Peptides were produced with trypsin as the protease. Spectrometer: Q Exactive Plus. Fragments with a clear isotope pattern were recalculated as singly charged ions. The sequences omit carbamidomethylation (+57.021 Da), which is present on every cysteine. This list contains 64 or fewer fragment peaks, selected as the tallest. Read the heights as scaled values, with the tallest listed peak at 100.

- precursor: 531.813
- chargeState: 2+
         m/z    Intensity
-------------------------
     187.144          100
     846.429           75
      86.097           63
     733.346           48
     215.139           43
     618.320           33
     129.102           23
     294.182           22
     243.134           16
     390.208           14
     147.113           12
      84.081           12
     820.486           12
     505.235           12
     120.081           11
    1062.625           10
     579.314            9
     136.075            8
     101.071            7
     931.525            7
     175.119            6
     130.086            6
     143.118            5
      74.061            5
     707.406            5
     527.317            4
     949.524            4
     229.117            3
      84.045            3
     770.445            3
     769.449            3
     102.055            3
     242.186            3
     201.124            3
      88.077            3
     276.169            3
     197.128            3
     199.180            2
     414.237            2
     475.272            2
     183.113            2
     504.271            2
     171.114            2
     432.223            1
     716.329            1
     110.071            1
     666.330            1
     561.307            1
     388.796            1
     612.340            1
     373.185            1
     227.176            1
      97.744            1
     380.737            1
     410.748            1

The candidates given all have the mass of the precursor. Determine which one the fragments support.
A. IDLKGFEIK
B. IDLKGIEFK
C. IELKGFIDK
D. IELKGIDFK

The answer is D. How many b and y ions match? 5 for A, 7 for B, 8 for C and 10 for D.

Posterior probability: 0.99
What each peak is: 84.05 imm(E-H2O), 84.08 imm(K-NH3), 86.10 imm(L/I), 102.06 imm(E), 120.08 imm(F), 129.10 y1-H2O, 130.09 y1-NH3, 147.11 y1, 215.14 a2, 243.13 b2, 276.17 y2-H2O, 294.18 y2, 410.75 y7^2, 414.24 internal KGID, 475.27 y8^2, 561.31 y5-H2O, 579.31 y5, 707.41 y6, 769.45 b7, 820.49 y7, 931.53 y8-H2O, 949.52 y8, 1062.63 precursor